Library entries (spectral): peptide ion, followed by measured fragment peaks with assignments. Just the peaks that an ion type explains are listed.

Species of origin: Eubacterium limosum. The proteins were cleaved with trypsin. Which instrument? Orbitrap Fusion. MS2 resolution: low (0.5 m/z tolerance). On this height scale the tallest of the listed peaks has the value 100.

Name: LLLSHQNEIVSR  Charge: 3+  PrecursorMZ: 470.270
m/z 199.2 I 11 = a2
m/z 227.2 I 10 = b2
m/z 262.1 I 2 = y2
m/z 361.2 I 11 = y3
m/z 362.3 I 2 = y3 M+1
m/z 524.7 I 8 = b9^2
m/z 535.2 I 11 = y9^2
m/z 592.0 I 100 = y10^2
m/z 648.3 I 14 = y11^2
Confidence in the match: secure

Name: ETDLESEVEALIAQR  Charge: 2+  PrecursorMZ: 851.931
m/z 374.2 I 94 = y3
m/z 487.3 I 85 = y4
m/z 600.4 I 34 = y5
m/z 671.4 I 35 = y6
m/z 786.2 I 17 = b7-18
m/z 800.4 I 47 = y7
m/z 804.4 I 24 = b7
m/z 805.3 I 12 = b7 M+1
m/z 842.8 I 44 = p-18^2
m/z 899.4 I 46 = y8
m/z 900.4 I 12 = y8 M+1
m/z 903.3 I 14 = b8
m/z 1028.8 I 12 = y9
m/z 1032.4 I 12 = b9
m/z 1103.3 I 19 = b10
m/z 1115.6 I 46 = y10
m/z 1198.4 I 21 = b11-18
m/z 1216.4 I 49 = b11
m/z 1217.4 I 19 = b11 M+1
m/z 1244.6 I 16 = y11
m/z 1311.5 I 23 = b12-18
m/z 1329.6 I 100 = b12
m/z 1330.6 I 21 = b12 M+1
m/z 1400.6 I 11 = b13
Confidence in the match: secure

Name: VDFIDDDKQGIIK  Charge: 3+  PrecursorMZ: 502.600
m/z 215.2 I 16 = b2
m/z 362.2 I 3 = b3
m/z 401.4 I 10 = y7^2
m/z 431.5 I 4 = y11^3
m/z 458.7 I 4 = y8^2
m/z 516.3 I 15 = y9^2
m/z 572.8 I 14 = y10^2
m/z 646.4 I 100 = y11^2
m/z 695.1 I 8 = y12-18^2
m/z 703.8 I 32 = y12^2
Confidence in the match: secure

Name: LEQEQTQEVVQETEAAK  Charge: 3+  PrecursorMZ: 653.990
m/z 289.2 I 6 = y3
m/z 388.9 I 11 = y7^2
m/z 418.3 I 14 = y4
m/z 438.3 I 12 = y8^2
m/z 493.8 I 7 = b8^2
m/z 519.3 I 18 = y5
m/z 520.4 I 7 = y5 M+1
m/z 543.3 I 49 = b9^2
m/z 593.0 I 73 = b10^2
m/z 616.4 I 8 = y11^2
m/z 628.2 I 18 = b5
m/z 629.3 I 9 = b5 M+1
m/z 666.9 I 10 = y12^2
m/z 721.6 I 16 = b12^2
m/z 729.3 I 6 = b6
m/z 758.3 I 9 = y7-18
m/z 772.1 I 25 = b13^2
m/z 776.4 I 41 = y7
m/z 777.3 I 16 = y7 M+1
m/z 827.5 I 9 = b14-18^2
m/z 850.4 I 9 = y15-18^2
m/z 857.3 I 7 = b7
m/z 871.8 I 8 = b15^2
m/z 875.4 I 25 = y8
m/z 876.4 I 7 = y8 M+1
m/z 907.6 I 100 = b16^2
m/z 986.4 I 16 = b8
m/z 987.4 I 9 = b8 M+1
m/z 1184.5 I 6 = b10
Confidence in the match: secure